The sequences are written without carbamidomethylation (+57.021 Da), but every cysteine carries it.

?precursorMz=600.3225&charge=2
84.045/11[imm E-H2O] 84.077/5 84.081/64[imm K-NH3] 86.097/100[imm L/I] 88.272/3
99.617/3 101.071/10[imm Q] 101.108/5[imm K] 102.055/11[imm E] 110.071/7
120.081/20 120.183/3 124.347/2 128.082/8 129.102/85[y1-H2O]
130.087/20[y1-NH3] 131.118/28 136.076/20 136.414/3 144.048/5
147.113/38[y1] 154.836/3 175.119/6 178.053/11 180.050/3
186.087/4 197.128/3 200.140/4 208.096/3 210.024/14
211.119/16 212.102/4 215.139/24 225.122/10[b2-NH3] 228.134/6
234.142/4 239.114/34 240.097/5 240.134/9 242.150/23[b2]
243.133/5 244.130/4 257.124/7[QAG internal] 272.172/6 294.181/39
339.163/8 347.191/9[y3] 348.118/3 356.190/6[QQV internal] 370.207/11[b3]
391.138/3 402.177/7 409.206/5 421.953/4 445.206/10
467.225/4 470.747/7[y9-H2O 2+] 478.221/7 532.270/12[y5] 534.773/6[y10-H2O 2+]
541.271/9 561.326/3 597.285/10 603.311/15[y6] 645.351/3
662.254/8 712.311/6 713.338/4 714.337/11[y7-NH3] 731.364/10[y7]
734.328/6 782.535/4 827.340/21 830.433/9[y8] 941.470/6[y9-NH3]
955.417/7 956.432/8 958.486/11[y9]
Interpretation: LQQVQAGQAEK [firm]
Modified residues: none
Elemental formula: C50H86N16O18
Error: -0.1 ppm
Matched intensity: 52%
Bonds covered: 7 of 10
Measured neutral mass: 1198.630 Da
Residues whose order the peaks leave open: L1-Q2, G7-Q8, A9-E10

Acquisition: Organism of origin: Rattus norvegicus. Digested with trypsin. Instrument for these spectra: Q Exactive. The software merged each recognised isotope cluster into one peak at charge 1.